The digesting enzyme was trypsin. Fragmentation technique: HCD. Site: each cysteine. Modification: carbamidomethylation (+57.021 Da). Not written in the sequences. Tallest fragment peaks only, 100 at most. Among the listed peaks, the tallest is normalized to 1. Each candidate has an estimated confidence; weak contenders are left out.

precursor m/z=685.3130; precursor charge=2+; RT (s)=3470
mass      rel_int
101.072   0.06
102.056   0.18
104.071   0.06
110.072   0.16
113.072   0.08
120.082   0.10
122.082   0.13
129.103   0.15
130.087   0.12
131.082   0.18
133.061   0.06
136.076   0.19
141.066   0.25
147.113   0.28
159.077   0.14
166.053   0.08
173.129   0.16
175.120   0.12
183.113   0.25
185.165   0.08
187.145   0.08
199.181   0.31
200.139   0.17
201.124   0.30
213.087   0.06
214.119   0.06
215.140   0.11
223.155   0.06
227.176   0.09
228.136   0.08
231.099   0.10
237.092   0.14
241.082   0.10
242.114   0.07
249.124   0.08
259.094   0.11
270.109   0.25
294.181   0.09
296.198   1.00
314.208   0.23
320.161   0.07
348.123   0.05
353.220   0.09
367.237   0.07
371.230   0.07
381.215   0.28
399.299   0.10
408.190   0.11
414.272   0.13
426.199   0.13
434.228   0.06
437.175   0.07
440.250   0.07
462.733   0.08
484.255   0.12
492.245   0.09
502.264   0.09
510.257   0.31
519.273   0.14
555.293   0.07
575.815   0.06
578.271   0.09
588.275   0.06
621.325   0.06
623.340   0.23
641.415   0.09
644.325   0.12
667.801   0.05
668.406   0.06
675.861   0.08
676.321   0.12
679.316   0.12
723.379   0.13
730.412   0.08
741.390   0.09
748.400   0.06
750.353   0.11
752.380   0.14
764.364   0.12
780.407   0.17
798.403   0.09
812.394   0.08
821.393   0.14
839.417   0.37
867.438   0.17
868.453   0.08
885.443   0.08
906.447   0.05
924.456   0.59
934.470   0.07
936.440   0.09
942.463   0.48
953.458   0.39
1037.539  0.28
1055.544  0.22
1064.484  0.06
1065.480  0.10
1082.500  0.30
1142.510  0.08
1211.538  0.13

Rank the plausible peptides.
1. GTEENSEIESFK: 99%

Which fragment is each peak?
102.06 (E immonium) | 120.08 (F immonium) | 129.10 (y1-H2O) | 130.09 (y1-NH3) | 131.08 (a2) | 141.07 (b2-H2O) | 147.11 (y1) | 159.08 (b2) | 270.11 (b3-H2O) | 294.18 (y2) | 381.22 (y3) | 492.25 (y4-H2O) | 510.26 (y4) | 623.34 (y5) | 752.38 (y6) | 839.42 (y7) | 936.44 (y8-NH3) | 953.46 (y8) | 1064.48 (y9-H2O) | 1065.48 (y9-NH3) | 1082.50 (y9) | 1211.54 (y10)

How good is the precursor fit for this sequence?
From the calculated m/z, 685.3095, an error of +5.1 ppm follows.

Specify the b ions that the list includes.
b2.